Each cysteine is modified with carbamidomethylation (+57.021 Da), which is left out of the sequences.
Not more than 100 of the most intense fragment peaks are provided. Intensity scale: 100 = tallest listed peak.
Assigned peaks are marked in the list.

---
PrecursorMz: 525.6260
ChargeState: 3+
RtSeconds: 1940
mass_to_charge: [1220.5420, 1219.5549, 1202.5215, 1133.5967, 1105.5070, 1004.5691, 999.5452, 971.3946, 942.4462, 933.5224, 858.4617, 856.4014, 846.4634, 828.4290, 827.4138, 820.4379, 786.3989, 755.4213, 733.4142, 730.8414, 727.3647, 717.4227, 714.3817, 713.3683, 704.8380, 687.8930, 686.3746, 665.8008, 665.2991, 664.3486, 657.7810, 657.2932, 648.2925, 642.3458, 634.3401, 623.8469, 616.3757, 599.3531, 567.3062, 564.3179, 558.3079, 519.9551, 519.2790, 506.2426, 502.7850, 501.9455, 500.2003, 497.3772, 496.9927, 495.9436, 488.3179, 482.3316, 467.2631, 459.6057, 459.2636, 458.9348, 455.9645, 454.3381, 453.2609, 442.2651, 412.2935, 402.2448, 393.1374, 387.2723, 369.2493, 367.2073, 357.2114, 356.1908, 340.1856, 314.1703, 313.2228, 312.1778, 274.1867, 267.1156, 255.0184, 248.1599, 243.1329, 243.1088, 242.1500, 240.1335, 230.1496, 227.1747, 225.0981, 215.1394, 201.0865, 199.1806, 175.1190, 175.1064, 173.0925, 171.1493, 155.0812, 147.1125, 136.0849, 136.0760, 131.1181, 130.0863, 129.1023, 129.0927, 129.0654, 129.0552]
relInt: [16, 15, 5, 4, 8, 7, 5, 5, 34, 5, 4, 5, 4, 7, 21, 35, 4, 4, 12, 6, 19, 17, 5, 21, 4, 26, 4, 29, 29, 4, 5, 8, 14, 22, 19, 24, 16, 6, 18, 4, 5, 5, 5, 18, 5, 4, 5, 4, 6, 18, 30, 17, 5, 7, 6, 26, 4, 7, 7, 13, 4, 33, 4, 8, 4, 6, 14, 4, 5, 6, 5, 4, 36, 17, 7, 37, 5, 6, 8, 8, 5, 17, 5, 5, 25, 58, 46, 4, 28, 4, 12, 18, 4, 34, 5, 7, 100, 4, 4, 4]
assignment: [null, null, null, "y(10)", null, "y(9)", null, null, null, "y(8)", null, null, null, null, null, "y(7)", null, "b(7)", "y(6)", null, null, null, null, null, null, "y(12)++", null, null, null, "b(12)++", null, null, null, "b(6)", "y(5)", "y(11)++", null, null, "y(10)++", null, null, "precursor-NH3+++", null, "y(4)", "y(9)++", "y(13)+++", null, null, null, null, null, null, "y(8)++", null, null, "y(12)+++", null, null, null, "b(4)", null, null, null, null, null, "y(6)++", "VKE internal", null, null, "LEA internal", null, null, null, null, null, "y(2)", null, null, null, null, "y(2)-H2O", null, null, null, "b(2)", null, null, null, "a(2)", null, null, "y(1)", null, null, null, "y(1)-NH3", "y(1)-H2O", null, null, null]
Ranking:
1) AEKLEALSVKEETK | 0.99
Modifications: none
Calculated monoisotopic mass: 1573.8563 Da
Precursor mass error: -0.1 ppm
Explained intensity: 38%
Source protein: Ran-specific GTPase-activating protein (RANBP1, P43487)
Residues: 181-194
Precursor neutral mass: 1573.856 Da
Order not fixed by the main ion series: none

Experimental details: Taxonomy: Homo sapiens. Dissociation method: HCD.